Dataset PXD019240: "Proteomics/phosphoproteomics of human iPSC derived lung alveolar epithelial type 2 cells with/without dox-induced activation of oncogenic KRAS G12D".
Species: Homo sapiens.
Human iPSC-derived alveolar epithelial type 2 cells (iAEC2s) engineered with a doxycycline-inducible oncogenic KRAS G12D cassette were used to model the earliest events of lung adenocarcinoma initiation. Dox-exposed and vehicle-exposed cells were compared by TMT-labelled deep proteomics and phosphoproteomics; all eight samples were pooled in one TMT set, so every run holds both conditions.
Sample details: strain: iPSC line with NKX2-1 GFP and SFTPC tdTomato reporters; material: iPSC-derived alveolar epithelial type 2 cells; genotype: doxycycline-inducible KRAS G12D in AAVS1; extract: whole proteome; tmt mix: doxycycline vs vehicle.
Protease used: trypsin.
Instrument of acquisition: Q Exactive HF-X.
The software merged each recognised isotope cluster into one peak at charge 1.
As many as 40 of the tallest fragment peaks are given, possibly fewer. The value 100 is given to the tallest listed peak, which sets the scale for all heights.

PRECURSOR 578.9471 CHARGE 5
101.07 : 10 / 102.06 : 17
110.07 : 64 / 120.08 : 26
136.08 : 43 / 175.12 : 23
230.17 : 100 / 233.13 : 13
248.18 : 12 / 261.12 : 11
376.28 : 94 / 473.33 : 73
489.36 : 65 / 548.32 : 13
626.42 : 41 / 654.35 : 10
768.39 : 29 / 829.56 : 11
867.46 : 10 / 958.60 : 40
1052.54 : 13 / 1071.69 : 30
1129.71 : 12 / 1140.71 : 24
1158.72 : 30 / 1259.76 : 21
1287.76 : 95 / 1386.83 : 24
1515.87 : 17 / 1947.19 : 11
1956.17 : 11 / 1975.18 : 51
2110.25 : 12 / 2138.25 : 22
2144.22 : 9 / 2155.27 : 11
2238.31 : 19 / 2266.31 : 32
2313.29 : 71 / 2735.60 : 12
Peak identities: intact tag = 230.17; b7 = 1287.76; y1 = 376.28; y2 = 489.36; imm H = 110.07; imm Y = 136.08; y3 = 626.42; b4 = 958.60; b6 = 1158.72; b5 = 1071.69; b6-H2O = 1140.71; b8 = 1386.83; a7 = 1259.76; imm E = 102.06; b9 = 1515.87; b3 = 829.56; b11-H2O = 1956.17; imm Q = 101.07
Suggested sequence: (tmt)-LK(tmt)EELSEVETK(tmt)YQHLK(tmt) [0.99]
PTMs: a TMT 6/10/11-plex tag on the N-terminus, a TMT 6/10/11-plex tag on K2, a TMT 6/10/11-plex tag on K11 and a TMT 6/10/11-plex tag on K16
Mass error: +0.1 ppm
Matched intensity: 60%
Bond coverage: 10 of 15
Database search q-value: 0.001
From protein: Early endosome antigen 1 (EEA1, Q15075)
Protein's organism: Homo sapiens
Order taken from the database: L1-E3, T10-Q13